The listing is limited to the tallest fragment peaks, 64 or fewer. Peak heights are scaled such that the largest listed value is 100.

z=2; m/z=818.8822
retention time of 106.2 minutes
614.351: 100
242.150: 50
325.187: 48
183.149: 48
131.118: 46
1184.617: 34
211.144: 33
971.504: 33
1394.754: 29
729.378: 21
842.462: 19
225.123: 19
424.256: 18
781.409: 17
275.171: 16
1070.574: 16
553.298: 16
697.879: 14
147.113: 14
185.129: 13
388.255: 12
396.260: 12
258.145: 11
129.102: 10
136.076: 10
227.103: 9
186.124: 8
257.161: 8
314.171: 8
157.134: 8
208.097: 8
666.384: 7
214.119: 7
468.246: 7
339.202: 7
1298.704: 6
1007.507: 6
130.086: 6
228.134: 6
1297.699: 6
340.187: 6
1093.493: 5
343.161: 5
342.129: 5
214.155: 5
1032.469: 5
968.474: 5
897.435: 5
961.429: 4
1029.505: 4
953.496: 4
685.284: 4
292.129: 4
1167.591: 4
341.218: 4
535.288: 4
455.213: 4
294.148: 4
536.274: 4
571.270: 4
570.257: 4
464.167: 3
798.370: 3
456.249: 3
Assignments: y1 +K 147.113 | y2 +M(+15.99) 294.148 | y4 +FE 570.257 | y5 +D 685.284 | y6 +I 798.370 | y7 +Y 961.429 | y8 +A 1032.469 | b2 +LA 185.129 | b3 +E 314.171 | y1-H2O 129.102 | y1-NH3 130.086 | y7-CH4SO 897.435 | y8-CH4SO 968.474 | a2 157.134 | imm(Y) 136.076
Best candidate: LAEYQAYIDFEM(+15.99)K
Estimated probability: 90%
Modified residues: oxidation on M12 | Formula: C75H109N15O24S | Calculated monoisotopic mass: 1635.7491 Da | Mass error: +0.5 ppm | Bond coverage: 9 of 12 | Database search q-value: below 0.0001 | Measured neutral mass: 1635.750 Da

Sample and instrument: Biological source: Homo sapiens. Peptides were produced with trypsin as the protease. The instrument was Q Exactive HF, and the fragmentation method was HCD.